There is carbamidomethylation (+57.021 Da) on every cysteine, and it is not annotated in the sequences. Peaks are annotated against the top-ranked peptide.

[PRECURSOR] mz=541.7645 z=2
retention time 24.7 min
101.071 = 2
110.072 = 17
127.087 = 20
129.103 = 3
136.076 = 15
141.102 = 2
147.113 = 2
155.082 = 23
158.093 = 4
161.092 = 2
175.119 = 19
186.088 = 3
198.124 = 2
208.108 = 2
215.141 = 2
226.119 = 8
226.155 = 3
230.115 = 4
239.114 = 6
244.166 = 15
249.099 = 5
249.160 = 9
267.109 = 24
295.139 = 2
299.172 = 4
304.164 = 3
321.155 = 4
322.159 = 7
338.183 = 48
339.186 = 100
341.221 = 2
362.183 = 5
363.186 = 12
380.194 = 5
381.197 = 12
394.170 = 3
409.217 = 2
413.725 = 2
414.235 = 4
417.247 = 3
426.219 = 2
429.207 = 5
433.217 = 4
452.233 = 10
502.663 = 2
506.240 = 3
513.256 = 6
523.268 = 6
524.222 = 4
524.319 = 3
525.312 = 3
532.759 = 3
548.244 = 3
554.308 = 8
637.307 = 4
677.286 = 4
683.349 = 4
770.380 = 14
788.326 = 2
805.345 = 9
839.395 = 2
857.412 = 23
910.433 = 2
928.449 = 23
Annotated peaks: y1+ +R at 175.119; y2+ +E at 304.164; y3+ +L at 417.247; y4+ +H at 554.308; y5+ +E at 683.349; y6+ +S at 770.380; y7+ +S at 857.412; y7++ at 429.207; y8+ +A at 928.449; y9++ +P at 513.256; b2+ +GP at 155.082; b3+ +A at 226.119; y1-NH3+ at 158.093; y7-H2O+ at 839.395; y8-H2O+ at 910.433; b3-H2O+ at 208.108; b4-H2O+ at 295.139; a2+ at 127.087; a3+ at 198.124; precursor-H2O++ at 532.759; int(EHL-H2O) at 362.183; int(EHL) at 380.194; imm(H) at 110.072
Candidates:
1) GPASSEHLER (secure)
Calculated monoisotopic mass: 1081.5152 Da; Error: -0.7 ppm; Matched intensity: 36%; Bonds covered: 9 of 9; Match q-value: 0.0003; Protein: Vesicle transport through interaction with t-SNAREs homolog 1B (VTI1B, E1BUX5); Protein's organism: Gallus gallus; Observed mass: 1081.514 Da

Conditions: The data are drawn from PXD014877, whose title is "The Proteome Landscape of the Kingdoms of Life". The sample: organism: Gallus gallus; fraction: high-pH fraction 7. Protease used: trypsin. Instrument = Q Exactive; fragmentation = HCD.